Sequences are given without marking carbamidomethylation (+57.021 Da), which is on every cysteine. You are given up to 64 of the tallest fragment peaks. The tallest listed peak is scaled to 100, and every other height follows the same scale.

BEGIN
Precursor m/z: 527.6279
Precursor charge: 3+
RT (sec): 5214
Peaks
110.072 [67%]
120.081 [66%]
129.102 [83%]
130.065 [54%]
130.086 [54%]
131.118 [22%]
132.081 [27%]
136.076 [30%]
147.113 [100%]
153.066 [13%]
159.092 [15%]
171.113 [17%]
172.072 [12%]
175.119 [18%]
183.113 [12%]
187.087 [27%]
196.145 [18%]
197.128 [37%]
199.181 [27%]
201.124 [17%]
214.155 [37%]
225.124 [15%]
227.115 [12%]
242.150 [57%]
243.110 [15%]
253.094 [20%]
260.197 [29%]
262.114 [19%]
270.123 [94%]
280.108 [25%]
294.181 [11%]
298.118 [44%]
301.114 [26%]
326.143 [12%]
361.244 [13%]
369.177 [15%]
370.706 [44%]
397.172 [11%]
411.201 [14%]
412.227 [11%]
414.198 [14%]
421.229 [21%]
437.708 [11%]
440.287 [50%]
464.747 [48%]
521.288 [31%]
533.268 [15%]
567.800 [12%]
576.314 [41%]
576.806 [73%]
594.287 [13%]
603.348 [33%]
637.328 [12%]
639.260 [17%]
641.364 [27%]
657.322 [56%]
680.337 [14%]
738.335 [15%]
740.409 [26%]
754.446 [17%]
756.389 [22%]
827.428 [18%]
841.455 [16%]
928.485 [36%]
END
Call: ERELEVALSNPPVK, probable, 90%
PTMs: none
Formula: C69H117N19O23
Theoretical neutral mass: 1579.8570 Da
Precursor error: +3.1 ppm
Matched intensity: 23%
Bond coverage: 6 of 13
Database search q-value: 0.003
Organism: Caenorhabditis elegans
Measured neutral mass: 1579.862 Da
What each peak is:
| m/z | ion |
|---|---|
| 129.102 | y1-H2O |
| 130.086 | y1-NH3 |
| 147.113 | y1 |
| 440.287 | y4 |
| 641.364 | y6 |
| 657.322 | b5 |
| 754.446 | y7 |
| 756.389 | b6 |
| 827.428 | b7 |

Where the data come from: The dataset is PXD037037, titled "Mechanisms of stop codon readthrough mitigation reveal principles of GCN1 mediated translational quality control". Species listed for the study: Caenorhabditis elegans and Homo sapiens. Peptides were produced with trypsin as the protease. Fragmentation: HCD; instrument: Q Exactive HF.